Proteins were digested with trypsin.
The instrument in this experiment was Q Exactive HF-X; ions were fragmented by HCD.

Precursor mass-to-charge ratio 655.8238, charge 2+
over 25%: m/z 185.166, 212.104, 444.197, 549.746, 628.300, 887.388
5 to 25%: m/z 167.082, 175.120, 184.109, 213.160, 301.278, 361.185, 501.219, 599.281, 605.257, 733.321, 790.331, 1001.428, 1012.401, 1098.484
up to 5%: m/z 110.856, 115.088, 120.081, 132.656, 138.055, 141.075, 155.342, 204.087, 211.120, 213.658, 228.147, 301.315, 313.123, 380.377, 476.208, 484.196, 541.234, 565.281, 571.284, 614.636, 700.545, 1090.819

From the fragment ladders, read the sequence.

The precursor m/z of 655.8238 at charge 2+ translates to a neutral mass of 1309.633 Da.

Starting from water plus a proton (19.018), the y series reads from the C-terminus:
y1 175.120: +156.102 = R
y? 361.185: +186.065 = a gap that could be W, or A + D, or E + G
y? 476.208: +115.023 = D
y? 605.257: +129.049 = E
y? 733.321: +128.064 = Q
y? 790.331: +57.010 = G
y? 887.388: +97.057 = P
y? 1001.428: +114.040 = N
y? 1098.484: +97.056 = P
What is left from the last y ion to MH+: 212.16 = a gap that could be L/I + V

These singly charged ions give only part of the sequence: <gap 212.16>PNPGQED<gap 186.065>R.

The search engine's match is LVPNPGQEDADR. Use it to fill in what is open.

LV accounts for the 212.16 gap (calc. 212.152).
AD accounts for the 186.065 gap (calc. 186.064).
Its calculated mass is 1309.626 Da, and the precursor gives 1309.633.

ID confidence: confident
Annotated peaks: 887.388 [y8] | 212.104 [int. PN] | 444.197 [y8++] | 549.746 [y10++] | 185.166 [a2] | 1098.484 [y10] | 184.109 [int. PN-CO] | 790.331 [y7] | 175.120 [y1] | 501.219 [y9++] | 361.185 [y3] | 213.160 [b2] | 599.281 [y11++] | 605.257 [y5] | 733.321 [y6] | 1001.428 [y9] | 541.234 [y10-NH3++] | 476.208 [y4]